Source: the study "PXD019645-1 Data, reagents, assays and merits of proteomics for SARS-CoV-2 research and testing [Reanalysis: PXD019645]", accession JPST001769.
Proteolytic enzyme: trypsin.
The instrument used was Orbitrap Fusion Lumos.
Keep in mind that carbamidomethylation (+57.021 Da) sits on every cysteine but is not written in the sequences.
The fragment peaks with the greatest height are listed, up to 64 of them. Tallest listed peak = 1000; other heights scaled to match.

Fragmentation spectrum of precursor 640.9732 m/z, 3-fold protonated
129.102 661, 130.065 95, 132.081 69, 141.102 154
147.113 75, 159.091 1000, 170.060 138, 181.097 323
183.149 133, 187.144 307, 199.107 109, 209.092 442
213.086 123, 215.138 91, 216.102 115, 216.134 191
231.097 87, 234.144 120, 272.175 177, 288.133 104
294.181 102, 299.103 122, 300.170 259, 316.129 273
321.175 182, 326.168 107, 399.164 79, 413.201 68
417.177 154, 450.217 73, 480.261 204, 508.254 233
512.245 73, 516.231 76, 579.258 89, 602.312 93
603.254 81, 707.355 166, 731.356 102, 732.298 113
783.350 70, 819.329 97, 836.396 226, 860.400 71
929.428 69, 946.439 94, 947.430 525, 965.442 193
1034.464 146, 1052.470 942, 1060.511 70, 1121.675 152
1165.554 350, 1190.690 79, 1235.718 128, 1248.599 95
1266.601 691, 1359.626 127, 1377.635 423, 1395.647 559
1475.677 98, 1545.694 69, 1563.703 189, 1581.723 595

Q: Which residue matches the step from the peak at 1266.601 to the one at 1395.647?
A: Observed difference: 129.046. Matching residue: glutamate (E). Residue mass: 129.043.

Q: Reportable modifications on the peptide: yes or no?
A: No, none to report.

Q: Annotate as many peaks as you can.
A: Imm-W 159.091, int(TL-CO) 187.144, a_2 199.107, b_2-H2O 209.092, int(ET-H2O) 213.086, int(TL) 215.138, y_2-H2O 216.134, int(ET) 231.097, y_2 234.144, int(IW-CO) 272.175, int(WE-CO) 288.133, int(IW) 300.170, int(WE) 316.129, y_3 321.175, int(WET-H2O) 399.164, int(WET) 417.177, y_4 450.217, b_4-H2O 508.254, int(EEKE) 516.231, y_5 579.258, y_6 707.355, y_7 836.396, y_8-H2O 947.430, y_8 965.442, y_9-H2O 1034.464, y_9 1052.470, y_10 1165.554, y_11-H2O 1248.599, y_11 1266.601, y_12-H2O 1377.635, y_12 1395.647, y_13-H2O 1563.703, y_13 1581.723

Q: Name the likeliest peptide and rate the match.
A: EPIWETLSEEKEESKS
How sure: confident, 99%

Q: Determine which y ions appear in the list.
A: y2, y3, y4, y5, y6, y7, y8, y9, y10, y11, y12 and y13.

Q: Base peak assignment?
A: What appears at m/z 159.091 is Imm-W, namely the immonium ion of tryptophan.

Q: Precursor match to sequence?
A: Theoretical m/z = 640.9739, thus error = -1.2 ppm.